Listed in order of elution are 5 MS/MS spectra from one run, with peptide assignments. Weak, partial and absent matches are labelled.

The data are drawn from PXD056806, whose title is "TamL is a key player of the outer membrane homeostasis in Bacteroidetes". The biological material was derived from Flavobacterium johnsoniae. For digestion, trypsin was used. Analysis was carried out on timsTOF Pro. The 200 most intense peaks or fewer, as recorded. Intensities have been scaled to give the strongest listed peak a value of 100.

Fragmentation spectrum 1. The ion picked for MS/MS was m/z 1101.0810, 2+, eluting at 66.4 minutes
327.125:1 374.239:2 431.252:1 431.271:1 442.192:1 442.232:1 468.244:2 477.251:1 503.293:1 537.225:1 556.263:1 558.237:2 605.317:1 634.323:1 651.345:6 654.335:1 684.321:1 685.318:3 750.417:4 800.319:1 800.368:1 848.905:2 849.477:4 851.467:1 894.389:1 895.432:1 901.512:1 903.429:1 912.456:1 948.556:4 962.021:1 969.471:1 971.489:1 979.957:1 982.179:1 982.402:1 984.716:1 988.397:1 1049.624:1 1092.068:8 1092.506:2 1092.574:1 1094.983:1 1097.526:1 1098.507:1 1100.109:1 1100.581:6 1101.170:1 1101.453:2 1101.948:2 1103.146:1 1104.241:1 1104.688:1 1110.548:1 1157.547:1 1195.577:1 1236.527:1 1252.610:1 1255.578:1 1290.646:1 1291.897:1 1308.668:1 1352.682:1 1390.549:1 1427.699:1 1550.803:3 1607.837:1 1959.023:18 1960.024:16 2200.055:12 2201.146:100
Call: LQPESQNLNEVVVVGYGVQK at M+1
Chance of being right: 0.55
Alternatives: LQ[Deamidated]PESQNLNEVVVVGYGVQK - 0.30
Annotated peaks (best match): 374.239 = y3; 651.345 = y6; 750.417 = y7; 849.477 = y8; 948.556 = y9; 1959.023 = y18; 468.244 = b4; 1252.610 = b11; 634.323 = y6-NH3; 971.489 = y18-NH3++; 1092.068 = prec-NH3++; 1100.581 = prec++; 442.192 = internal QPES; 442.232 = internal NEVV; 1092.574 = prec-NH3++ M+1; 1960.024 = y18 M+1

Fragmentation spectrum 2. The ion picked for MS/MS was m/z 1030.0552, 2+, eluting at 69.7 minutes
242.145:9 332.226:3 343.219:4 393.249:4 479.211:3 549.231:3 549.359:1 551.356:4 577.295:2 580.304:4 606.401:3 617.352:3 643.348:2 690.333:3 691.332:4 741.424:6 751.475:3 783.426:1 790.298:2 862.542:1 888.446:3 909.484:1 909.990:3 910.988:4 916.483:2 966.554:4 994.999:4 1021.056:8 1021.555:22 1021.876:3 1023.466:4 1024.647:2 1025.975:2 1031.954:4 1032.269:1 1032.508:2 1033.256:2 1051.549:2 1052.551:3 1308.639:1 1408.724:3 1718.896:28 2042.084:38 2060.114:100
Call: QIVPITVEQTFINEN[Deamidated]GKK
Chance of being right: 0.75
Alternatives: QIVPITVEQTFIN[Deamidated]ENGKK - 0.10
Annotated peaks (best match): 332.226 = y3; 690.333 = y6; 1051.549 = y9; 1308.639 = y11; 1718.896 = y15; 909.484 = y16++; 242.145 = b2; 551.356 = b5; 751.475 = b7; 1021.056 = prec-H2O++; 1021.555 = prec-NH3++

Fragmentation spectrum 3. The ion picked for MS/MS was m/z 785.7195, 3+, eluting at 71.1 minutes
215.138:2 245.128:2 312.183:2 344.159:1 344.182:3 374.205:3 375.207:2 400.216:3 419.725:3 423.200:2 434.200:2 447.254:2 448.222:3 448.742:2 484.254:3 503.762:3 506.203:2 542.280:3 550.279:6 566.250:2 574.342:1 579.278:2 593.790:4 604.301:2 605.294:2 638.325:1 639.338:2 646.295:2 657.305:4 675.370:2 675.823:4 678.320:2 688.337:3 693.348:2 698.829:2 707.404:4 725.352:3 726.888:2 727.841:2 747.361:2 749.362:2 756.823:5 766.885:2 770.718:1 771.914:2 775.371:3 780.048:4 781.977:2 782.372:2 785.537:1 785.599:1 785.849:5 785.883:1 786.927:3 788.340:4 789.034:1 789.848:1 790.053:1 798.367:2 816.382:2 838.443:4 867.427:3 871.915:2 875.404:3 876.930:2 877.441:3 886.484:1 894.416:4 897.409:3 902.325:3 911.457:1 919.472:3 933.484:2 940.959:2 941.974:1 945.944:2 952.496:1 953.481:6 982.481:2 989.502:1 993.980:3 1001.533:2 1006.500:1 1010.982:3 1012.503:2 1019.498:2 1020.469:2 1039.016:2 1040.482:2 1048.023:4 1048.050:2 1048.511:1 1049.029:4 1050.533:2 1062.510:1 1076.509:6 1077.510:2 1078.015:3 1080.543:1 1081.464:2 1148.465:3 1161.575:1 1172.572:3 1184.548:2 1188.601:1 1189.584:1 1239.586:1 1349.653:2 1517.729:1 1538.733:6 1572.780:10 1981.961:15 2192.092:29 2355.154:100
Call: YPLTETTSLYSFGGISYRN[Deamidated]GK
Chance of being right: 0.90
Formula: C107H159N25O35; Precursor mass error: -2.7 ppm; Cleavages seen: 14 of 20
Annotated peaks: 638.325 = y5; 725.352 = y6; 838.443 = y7; 419.725 = y7++; 952.496 = y9; 550.279 = y10++; 593.790 = y11++; 1349.653 = y12; 775.371 = y14++; 940.959 = y17++; 1981.961 = y18; 1048.023 = y19++; 2192.092 = y20; 374.205 = b3; 604.301 = b5; 1006.500 = b9; 1517.729 = b14; 1076.509 = b19++; 877.441 = y8-H2O; 766.885 = y14-NH3++; 867.427 = y16-H2O++; 982.481 = y18-H2O++; 1039.016 = y19-H2O++; 875.404 = b8-H2O; 780.048 = prec-NH3+++; 2355.154 = prec; 344.182 = internal LTE; 542.280 = internal PLTET; 375.207 = b3 M+1

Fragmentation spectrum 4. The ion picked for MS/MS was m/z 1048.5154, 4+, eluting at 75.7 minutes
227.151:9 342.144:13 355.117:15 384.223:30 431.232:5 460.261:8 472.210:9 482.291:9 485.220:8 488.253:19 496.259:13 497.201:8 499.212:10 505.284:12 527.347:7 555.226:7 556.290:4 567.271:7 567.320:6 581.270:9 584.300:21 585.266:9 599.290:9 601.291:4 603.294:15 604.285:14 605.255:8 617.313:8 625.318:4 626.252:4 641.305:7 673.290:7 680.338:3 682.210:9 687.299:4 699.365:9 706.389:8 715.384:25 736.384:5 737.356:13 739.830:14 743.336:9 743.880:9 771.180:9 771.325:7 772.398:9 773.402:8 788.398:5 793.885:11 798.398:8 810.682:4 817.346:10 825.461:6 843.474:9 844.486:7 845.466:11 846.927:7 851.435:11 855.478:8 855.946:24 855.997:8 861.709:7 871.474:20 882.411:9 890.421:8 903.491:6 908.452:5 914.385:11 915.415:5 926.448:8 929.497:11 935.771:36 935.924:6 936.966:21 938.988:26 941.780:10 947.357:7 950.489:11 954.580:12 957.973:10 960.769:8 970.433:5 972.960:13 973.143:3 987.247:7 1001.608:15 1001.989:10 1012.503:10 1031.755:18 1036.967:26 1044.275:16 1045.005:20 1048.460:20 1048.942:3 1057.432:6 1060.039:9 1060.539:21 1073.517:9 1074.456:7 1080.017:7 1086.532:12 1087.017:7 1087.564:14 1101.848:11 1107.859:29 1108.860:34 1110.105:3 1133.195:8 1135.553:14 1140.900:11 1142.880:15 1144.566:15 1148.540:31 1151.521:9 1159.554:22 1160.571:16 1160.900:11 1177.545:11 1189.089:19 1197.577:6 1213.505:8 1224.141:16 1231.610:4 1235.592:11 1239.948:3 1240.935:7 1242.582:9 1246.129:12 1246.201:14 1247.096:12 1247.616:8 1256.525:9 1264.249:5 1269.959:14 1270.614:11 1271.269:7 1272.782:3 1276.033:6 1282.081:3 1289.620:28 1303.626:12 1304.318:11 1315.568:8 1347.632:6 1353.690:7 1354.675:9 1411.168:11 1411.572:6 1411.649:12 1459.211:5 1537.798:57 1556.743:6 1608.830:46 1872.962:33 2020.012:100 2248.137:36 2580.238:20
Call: NGLVSMLGVTN[Deamidated]GNLNQSNEEVFYTAGPNTNTTHSPSILAK
Chance of being right: 0.55
Alternatives: NGLVSMLGVTNGNLN[Deamidated]QSNEEVFYTAGPNTNTTHSPSILAK - 0.15; NGLVSMLGVTNGNLNQ[Deamidated]SNEEVFYTAGPNTNTTHSPSILAK - 0.05
Annotated peaks (best match): 1537.798 = y15; 1608.830 = y16; 1872.962 = y18; 936.966 = y18++; 2020.012 = y19; 1060.039 = y20++; 2248.137 = y21; 1189.089 = y22++; 1246.129 = y23++; 1289.620 = y24++; 1159.554 = y33+++; 1240.935 = y35+++; 1269.959 = y36+++; 384.223 = b4; 715.384 = b7; 772.398 = b8; 871.474 = b9; 1087.564 = b11; 1144.566 = b12; 846.927 = y17-NH3++; 1001.989 = y19-NH3++; 585.266 = b6-NH3; 1353.690 = b14-H2O; 1354.675 = b14-NH3; 843.474 = a9; 1044.275 = prec-NH3++++; 431.232 = internal LVSM; 773.402 = b8 M+1; 1060.539 = y20++ M+1

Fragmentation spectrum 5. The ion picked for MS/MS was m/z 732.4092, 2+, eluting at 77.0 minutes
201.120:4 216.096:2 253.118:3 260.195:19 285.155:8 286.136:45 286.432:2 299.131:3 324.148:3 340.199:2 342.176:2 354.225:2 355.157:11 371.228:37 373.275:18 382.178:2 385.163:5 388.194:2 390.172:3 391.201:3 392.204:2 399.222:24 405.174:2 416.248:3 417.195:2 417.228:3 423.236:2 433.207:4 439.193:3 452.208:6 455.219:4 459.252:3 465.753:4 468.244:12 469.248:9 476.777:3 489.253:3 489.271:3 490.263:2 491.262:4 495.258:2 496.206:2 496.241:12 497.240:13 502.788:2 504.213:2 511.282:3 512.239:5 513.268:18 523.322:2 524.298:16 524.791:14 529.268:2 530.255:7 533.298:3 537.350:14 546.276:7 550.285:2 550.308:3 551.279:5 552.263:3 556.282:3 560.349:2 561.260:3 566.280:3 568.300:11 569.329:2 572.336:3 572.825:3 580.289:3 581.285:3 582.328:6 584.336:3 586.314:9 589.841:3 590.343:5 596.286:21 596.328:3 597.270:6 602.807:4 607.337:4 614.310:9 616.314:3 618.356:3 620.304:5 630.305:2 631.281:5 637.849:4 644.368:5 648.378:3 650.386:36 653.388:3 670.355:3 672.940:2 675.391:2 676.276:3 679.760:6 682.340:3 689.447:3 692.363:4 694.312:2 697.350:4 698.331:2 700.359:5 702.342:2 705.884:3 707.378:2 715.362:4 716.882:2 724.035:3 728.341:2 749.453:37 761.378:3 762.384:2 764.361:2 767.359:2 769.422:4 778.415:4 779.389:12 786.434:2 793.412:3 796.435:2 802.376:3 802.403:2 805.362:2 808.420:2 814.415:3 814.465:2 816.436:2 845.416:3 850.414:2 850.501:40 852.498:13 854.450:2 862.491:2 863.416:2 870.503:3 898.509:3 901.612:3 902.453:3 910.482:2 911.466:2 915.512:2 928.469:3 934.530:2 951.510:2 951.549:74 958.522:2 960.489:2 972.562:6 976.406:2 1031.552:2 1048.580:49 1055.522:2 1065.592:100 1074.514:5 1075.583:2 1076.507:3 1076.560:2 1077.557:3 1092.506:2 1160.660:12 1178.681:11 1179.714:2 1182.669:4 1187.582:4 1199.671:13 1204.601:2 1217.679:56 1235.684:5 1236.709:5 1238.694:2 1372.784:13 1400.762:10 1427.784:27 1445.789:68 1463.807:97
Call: N[Deamidated]LGLNTTVNYILK
Chance of being right: 0.98
Formula: C66H110N16O21; Precursor mass error: +0.5 ppm; Cleavages seen: 10 of 12
Annotated peaks: 260.195 = y2; 373.275 = y3; 650.386 = y5; 749.453 = y6; 850.501 = y7; 951.549 = y8; 1065.592 = y9; 533.298 = y9++; 1178.681 = y10; 589.841 = y10++; 1235.684 = y11; 618.356 = y11++; 286.136 = b3; 399.222 = b4; 513.268 = b5; 614.310 = b6; 715.362 = b7; 928.469 = b9; 1204.601 = b11; 934.530 = y8-NH3; 524.298 = y9-H2O++; 524.791 = y9-NH3++; 1160.660 = y10-H2O; 1217.679 = y11-H2O; 495.258 = b5-H2O; 496.241 = b5-NH3; 697.350 = b7-H2O; 698.331 = b7-NH3; 1074.514 = b10-NH3; 1187.582 = b11-NH3; 201.120 = a2; 371.228 = a4; 586.314 = a6; 1463.807 = prec; 216.096 = internal NT; 285.155 = internal GLN; 490.263 = internal VNYI